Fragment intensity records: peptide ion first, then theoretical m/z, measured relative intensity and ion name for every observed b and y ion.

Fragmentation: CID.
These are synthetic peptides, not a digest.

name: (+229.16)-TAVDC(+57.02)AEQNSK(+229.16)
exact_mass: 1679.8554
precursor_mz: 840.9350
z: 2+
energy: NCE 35
mass_to_charge: [331.218,376.276,402.255,453.248,463.308,501.323,533.263,577.351,590.777,616.350,640.311,675.830,705.409,776.381,834.452,847.418,905.489,976.461,1065.520,1104.519,1180.547,1218.562,1279.615,1305.594,1350.652]
h: [90,120,160,20,120,210,10,120,10,1000,20,20,300,610,40,50,120,220,760,80,420,80,160,50,130]
ion: ["b1","y1","b2","y6(2+)","y2","b3","y7(2+)","y3","y8(2+)","b4","y9(2+)","y10(2+)","y4","b5","y5","b6","y6","b7","y7","b8","y8","b9","y9","b10","y10"]

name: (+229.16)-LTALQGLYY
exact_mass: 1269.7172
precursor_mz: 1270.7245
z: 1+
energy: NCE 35
mass_to_charge: [444.302,515.339,628.423,756.393,813.503,926.587,1089.651]
h: [100,250,370,590,730,1000,930]
ion: ["b2","b3","b4","y6","b6","b7","b8"]

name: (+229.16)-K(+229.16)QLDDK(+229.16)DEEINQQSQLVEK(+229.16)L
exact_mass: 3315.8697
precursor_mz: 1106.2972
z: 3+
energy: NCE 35
mass_to_charge: [358.247,472.302,489.360,529.816,587.428,618.402,708.445,715.487,717.471,764.948,765.958,828.571,829.470,830.555,893.991,895.001,943.598,951.505,958.613,1008.564,1045.646,1058.625,1072.594,1130.133,1136.623,1173.704,1180.139,1187.647,1244.168,1245.160,1300.710,1301.763,1350.245,1365.732,1414.766,1415.806,1528.890,1530.909,1657.932,1659.952,1786.975,1788.995,1902.002]
h: [10,80,230,100,170,230,70,100,390,80,780,80,80,440,10,450,900,340,140,250,380,1000,210,810,340,170,90,750,350,140,370,300,360,40,380,390,130,140,100,40,250,70,40]
ion: ["b2(2+)","b4(2+)","y2","b5(2+)","b1","y3","b6(2+)","b2","y4","y11(2+)","b7(2+)","b3","y12(2+)","y5","y13(2+)","b9(2+)","b4","y14(2+)","y6","b11(2+)","y7","b5","b12(2+)","y15(2+)","b13(2+)","y8","b14(2+)","y16(2+)","b15(2+)","y17(2+)","b16(2+)","y9","b17(2+)","y19(2+)","b18(2+)","y10","y11","b7","y12","b8","y13","b9","y14"]

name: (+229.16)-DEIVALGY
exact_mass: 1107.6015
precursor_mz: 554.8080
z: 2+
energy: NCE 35
mass_to_charge: [182.081,239.103,345.197,352.187,423.224,474.240,522.292,587.324,686.392,757.429,870.513,927.535]
h: [118,471,20,177,196,20,118,59,275,530,1000,275]
ion: ["y1","y2","b1","y3","y4","b2","y5","b3","b4","b5","b6","b7"]

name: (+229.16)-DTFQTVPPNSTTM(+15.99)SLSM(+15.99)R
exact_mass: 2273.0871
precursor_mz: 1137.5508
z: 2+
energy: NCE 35
mass_to_charge: [593.313,721.372,822.419,921.488,1115.593,1353.614,1452.682,1553.730,1865.915]
h: [26,105,237,974,53,1000,53,53,26]
ion: ["b3","b4","b5","b6","b8","y12","y13","y14","b15"]

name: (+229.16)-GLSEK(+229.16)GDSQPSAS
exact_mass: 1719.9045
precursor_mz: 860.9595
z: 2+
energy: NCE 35
mass_to_charge: [287.192,361.172,400.276,487.308,515.818,573.332,616.350,617.809,680.877,729.404,748.311,772.920,808.438,973.608,1030.630,1105.569,1145.657,1232.689,1234.611,1321.643,1360.747]
h: [10,80,20,40,20,1000,140,40,920,100,10,370,530,40,10,50,180,30,10,30,170]
ion: ["b1","y4","b2","b3","b6(2+)","b7(2+)","b4","y10(2+)","b9(2+)","b10(2+)","y8","b11(2+)","b12(2+)","b5","b6","y9","b7","b8","y10","y11","b9"]

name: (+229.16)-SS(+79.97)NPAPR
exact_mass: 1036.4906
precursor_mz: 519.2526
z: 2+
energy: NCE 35
mass_to_charge: [175.119,272.172,277.656,317.202,343.209,361.155,440.262,484.201,554.305,598.244,695.296,721.303,766.333,863.386]
h: [260,370,10,40,60,30,710,640,1000,170,20,40,610,120]
ion: ["y1","y2","y5(2+)","b1","y3","y6(2+)","y4","b2","y5","b3","b4","y6","b5","b6"]

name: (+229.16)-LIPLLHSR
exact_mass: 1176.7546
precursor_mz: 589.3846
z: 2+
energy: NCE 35
mass_to_charge: [175.119,262.151,343.254,361.719,399.210,456.338,458.813,502.329,512.294,553.391,625.378,666.475,722.431,779.559,835.515,916.618,1003.650]
h: [60,20,510,10,40,590,380,370,50,30,20,150,1000,350,380,70,140]
ion: ["y1","y2","b1","y6(2+)","y3","b2","b6(2+)","b7(2+)","y4","b3","y5","b4","y6","b5","y7","b6","b7"]

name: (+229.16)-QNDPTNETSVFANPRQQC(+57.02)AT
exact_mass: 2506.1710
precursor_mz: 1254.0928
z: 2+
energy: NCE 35
mass_to_charge: [358.229,472.272,587.299,785.399,860.404,861.897,899.442,912.421,950.971,960.947,974.447,1015.000,1028.485,1045.484,1079.030,1129.532,1159.045,1192.553,1194.564,1216.564,1291.621,1315.633,1378.653,1462.701,1479.701,1533.738,1608.744,1647.781,1722.786,1920.887]
h: [39,39,974,39,290,13,79,13,53,26,145,79,105,158,105,66,39,303,197,92,79,92,92,105,145,105,53,224,13,1000]
ion: ["b1","b2","b3","b5","y7","y15(2+)","b6","y16(2+)","b15(2+)","y17(2+)","y8","b16(2+)","b7","y9","b17(2+)","b8","b18(2+)","y10","b19(2+)","b9","y11","b10","y12","b11","y13","b12","y14","b13","y15","y17"]

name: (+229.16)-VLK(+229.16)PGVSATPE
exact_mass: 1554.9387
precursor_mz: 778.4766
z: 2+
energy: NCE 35
mass_to_charge: [245.113,329.239,346.161,442.323,477.331,526.865,570.381,605.900,656.424,704.950,757.373,799.581,1052.723,1114.631,1139.755,1210.792,1227.715,1311.840]
h: [30,20,10,20,20,70,90,260,1000,20,80,150,30,20,20,30,30,100]
ion: ["y2","b1","y3","b2","b5(2+)","b6(2+)","b7(2+)","b8(2+)","b9(2+)","b10(2+)","y8","b3","b6","y9","b7","b8","y10","b9"]

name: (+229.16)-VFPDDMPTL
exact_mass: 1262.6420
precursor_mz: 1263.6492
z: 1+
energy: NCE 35
mass_to_charge: [476.307,688.387,788.349,803.414,934.454,935.418,1031.507,1132.555]
h: [120,200,70,1000,430,150,20,110]
ion: ["b2","b4","y7","b5","b6","y8","b7","b8"]